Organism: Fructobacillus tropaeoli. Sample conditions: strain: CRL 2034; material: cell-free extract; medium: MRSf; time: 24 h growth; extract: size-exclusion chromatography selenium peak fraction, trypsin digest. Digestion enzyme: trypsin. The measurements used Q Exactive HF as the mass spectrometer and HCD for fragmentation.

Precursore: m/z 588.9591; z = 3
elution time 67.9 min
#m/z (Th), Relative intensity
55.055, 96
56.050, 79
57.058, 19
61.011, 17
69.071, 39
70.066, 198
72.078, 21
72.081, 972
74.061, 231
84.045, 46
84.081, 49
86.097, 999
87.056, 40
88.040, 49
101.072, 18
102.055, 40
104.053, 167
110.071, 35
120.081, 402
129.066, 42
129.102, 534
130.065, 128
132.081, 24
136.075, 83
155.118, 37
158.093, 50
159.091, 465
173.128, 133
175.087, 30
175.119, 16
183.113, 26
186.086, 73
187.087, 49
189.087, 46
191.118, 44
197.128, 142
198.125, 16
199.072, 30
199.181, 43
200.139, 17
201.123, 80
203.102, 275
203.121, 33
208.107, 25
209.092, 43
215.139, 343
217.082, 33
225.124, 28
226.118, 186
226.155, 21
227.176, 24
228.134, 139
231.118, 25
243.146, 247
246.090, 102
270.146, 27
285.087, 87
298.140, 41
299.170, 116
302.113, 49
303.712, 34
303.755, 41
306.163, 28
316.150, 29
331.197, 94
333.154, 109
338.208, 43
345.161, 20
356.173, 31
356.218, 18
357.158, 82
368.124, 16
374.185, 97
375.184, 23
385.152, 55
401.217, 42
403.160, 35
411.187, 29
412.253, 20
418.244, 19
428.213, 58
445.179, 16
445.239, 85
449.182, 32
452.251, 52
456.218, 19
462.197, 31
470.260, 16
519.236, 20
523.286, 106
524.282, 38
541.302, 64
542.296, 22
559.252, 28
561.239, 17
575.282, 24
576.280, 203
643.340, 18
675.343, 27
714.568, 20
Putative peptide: EIINAFWDTVMNKPS (confident)
Mods: none
Matched intensity: 74%
Fragment ions: 70.066 P immonium, 72.081 V immonium, 74.061 T immonium, 84.045 E-H2O immonium, 84.081 K-NH3 immonium, 86.097 L/I immonium, 87.056 N immonium, 88.040 y_1-H2O, 102.055 a_1, 104.053 M immonium, 120.081 F immonium, 158.093 NA-CO internal, 159.091 W immonium, 173.128 TV-CO internal, 183.113 TV-H2O internal, 186.086 NA internal, 189.087 DT-CO internal, 199.072 DT-H2O internal, 199.181 II-CO internal, 200.139 IN-CO internal, 201.123 TV internal, 203.102 y_2, 203.121 VM-CO internal, 215.139 a_2, 217.082 DT internal, 225.124 b_2-H2O, 226.155 KP internal, 227.176 II internal, 228.134 IN internal, 231.118 VM internal, 243.146 NK internal, 246.090 MN internal, 298.140 DTV-H2O internal, 299.170 INA internal, 302.113 WD internal, 316.150 DTV internal, 331.197 y_3, 333.154 NAF internal, 338.208 b_3-H2O, 345.161 VMN internal, 356.218 b_3, 374.185 MNK internal, 385.152 WDT-H2O internal, 403.160 WDT internal, 412.253 IINA internal, 428.213 y_4-NH3, 445.239 y_4, 449.182 FWD internal, 452.251 b_4-H2O, 470.260 b_4, 519.236 NAFW internal, 523.286 b_5-H2O, 541.302 b_5, 559.252 y_5-NH3, 576.280 y_5, 675.343 y_6